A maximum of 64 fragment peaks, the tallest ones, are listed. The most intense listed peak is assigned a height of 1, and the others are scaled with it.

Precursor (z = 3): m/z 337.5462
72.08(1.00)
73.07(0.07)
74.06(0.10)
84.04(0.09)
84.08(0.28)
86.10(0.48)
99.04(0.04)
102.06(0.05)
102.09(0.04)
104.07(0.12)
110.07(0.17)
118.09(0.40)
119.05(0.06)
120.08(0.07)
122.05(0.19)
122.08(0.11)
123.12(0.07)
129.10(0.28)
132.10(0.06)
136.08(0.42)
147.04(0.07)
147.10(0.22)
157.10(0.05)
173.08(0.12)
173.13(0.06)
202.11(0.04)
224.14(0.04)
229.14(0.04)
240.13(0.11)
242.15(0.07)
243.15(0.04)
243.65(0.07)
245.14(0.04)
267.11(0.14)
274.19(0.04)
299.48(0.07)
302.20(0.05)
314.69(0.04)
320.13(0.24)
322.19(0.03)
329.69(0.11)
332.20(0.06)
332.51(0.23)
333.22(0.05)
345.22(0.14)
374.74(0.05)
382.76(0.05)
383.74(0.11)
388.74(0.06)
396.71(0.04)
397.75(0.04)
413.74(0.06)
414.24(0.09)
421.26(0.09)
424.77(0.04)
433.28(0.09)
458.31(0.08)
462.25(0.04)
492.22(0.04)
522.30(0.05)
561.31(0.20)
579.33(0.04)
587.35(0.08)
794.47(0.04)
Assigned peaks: 118.09 is y1, 242.15 is b4++, 794.47 is b7, 397.75 is b7++, 240.13 is b2-H2O, 388.74 is b7-H2O++, 72.08 is imm V, 74.06 is imm T, 84.04 is imm E-H2O, 84.08 is imm K-NH3, 86.10 is imm L/I, 102.06 is imm E
Candidate peptides:
- KEKPPITVV, probability 0.90
Modifications: none; Chemical formula: C47H83N11O13; Calculated monoisotopic mass: 1009.6172 Da; Mass error: -0.4 ppm; Intensity explained: 36%; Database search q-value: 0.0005; Order not shown by the fragments: K1-P4, P5-T7

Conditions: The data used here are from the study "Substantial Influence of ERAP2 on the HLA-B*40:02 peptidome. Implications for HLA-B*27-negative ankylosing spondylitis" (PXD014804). Taxon: Homo sapiens. Sample details: strain: HMy2.C1R transfected with HLA-B*40:02; material: B lymphoblastoid cells; extract: HLA class I-bound peptides (W6/32 immunoaffinity, acid elution). The analysis was done without digesting the sample with a protease. Spectra were recorded on Q Exactive using HCD fragmentation.